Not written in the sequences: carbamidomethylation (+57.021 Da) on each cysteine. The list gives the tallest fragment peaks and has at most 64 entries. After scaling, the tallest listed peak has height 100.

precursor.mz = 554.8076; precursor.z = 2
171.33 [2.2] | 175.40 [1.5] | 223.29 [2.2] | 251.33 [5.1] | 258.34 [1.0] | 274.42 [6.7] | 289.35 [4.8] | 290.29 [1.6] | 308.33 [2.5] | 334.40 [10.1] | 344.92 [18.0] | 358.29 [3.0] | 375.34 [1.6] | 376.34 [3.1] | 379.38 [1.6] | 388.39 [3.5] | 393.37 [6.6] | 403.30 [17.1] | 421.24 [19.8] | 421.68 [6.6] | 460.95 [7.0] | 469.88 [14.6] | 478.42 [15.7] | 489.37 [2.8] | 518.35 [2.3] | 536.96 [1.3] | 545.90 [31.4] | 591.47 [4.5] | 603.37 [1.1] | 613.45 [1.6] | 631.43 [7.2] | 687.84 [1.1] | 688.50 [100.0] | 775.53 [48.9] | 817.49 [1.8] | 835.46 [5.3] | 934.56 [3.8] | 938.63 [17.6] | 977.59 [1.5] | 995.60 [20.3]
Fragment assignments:
274.42 y2 +VR
478.42 y4 +GF
591.47 y5 +I
688.50 y6 +P
344.92 y6++
775.53 y7 +S
388.39 y7++
938.63 y8 +Y
469.88 y8++
995.60 y9 +G
171.33 b2 +IG
334.40 b3 +Y
518.35 b5 +SP
631.43 b6 +I
835.46 b8 +GF
934.56 b9 +V
460.95 y8-H2O++
977.59 y9-H2O
489.37 y9-H2O++
613.45 b6-H2O
817.49 b8-H2O
393.37 a4
403.30 b4-H2O or y3-H2O
421.24 b4 or y3
545.90 prec-H2O++
Best candidate: IGYSPIGFVR
Conf.: 0.99
Calculated monoisotopic mass: 1107.6077 Da
Intensity explained: 91%
Bonds covered: 8 of 9
From protein: Tr-type G domain-containing protein (AB1Y20_019518, A0AB34JRC3)
Residues whose order the peaks leave open: G7-F8

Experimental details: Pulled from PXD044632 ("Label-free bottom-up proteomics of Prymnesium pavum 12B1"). Species sampled: Prymnesium parvum. Recorded for this sample: strain: 12B1; material: lyophilized cell pellet; extract: tryptic peptides (urea/SDS lysate). Protease used: trypsin. The instrument in this experiment was Orbitrap Fusion; ions were fragmented by CID. MS2 resolution: low (0.5 m/z tolerance).